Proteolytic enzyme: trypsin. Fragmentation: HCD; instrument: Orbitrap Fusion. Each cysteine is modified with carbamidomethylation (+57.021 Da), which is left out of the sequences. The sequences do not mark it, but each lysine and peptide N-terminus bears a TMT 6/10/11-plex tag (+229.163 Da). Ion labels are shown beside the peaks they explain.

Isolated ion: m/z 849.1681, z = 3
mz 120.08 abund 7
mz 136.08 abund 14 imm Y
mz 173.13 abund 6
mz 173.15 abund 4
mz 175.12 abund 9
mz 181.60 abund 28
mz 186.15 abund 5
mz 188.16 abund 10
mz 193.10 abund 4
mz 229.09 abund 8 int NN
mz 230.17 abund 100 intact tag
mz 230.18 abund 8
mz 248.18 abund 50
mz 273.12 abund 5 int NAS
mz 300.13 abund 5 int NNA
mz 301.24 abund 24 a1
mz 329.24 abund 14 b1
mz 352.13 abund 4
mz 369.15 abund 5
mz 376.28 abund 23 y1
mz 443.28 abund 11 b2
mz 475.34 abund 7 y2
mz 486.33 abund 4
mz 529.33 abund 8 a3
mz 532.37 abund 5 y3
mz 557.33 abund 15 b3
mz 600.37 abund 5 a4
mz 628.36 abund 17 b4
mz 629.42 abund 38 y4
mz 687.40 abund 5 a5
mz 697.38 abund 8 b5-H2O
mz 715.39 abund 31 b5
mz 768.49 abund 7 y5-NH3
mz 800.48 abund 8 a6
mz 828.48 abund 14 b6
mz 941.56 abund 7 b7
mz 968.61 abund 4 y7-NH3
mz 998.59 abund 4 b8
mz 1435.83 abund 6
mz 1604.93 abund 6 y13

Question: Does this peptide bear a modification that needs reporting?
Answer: No reportable modification.

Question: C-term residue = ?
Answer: Residue: lysine (K).

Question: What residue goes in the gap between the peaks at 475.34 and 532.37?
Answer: gap=57.03; residue=glycine (G); residue mass=57.02

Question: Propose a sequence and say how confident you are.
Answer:
1. VNNASLIGLGYTQSLRPGVK	0.99